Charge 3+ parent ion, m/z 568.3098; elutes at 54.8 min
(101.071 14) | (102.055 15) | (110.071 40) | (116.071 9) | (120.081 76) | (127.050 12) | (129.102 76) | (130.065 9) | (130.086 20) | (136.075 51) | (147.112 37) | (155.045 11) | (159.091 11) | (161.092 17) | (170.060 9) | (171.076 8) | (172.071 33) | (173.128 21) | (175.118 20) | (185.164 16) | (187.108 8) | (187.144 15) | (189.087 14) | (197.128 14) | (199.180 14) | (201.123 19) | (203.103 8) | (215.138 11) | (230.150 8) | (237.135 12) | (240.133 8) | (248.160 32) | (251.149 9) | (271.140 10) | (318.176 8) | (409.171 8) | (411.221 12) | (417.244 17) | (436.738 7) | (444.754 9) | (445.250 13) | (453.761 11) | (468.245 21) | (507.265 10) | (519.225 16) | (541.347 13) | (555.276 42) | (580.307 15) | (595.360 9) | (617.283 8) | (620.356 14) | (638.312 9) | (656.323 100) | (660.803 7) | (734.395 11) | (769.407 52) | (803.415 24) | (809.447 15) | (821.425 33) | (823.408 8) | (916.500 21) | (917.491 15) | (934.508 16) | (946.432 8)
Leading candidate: GNVVHLNSLITSGYTK [0.99]
Formula: C75H123N21O24
Explained intensity: 67%
Backbone bonds with an ion: 12 of 15
Organism: Homo sapiens
Precursor neutral mass: 1701.908 Da
Peak annotations: 147.112 y1; 248.160 y2; 411.221 y3; 468.245 y4; 555.276 y5; 656.323 y6; 769.407 y7; 172.071 b2; 271.140 b3; 507.265 b5; 734.395 b7; 821.425 b8; 934.508 b9; 129.102 y1-H2O; 130.086 y1-NH3; 230.150 y2-H2O; 116.071 y2-NH3(2+); 638.312 y6-H2O; 155.045 b2-NH3; 803.415 b8-H2O; 916.500 b9-H2O; 161.092 internal-TS-CO; 171.076 internal-TS-H2O; 173.128 internal-SL-CO; 187.144 internal-IT-CO; 189.087 internal-TS; 197.128 internal-IT-H2O; 201.123 internal-SL; 215.138 internal-IT; 237.135 internal-VH; 251.149 internal-HL; 409.171 internal-TSGY; 110.071 H immonium; 136.075 Y immonium

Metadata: Material from Homo sapiens was analysed. Recorded for this sample: material: ejaculated spermatozoa. For digestion, trypsin was used. For these spectra the fragmentation method was HCD.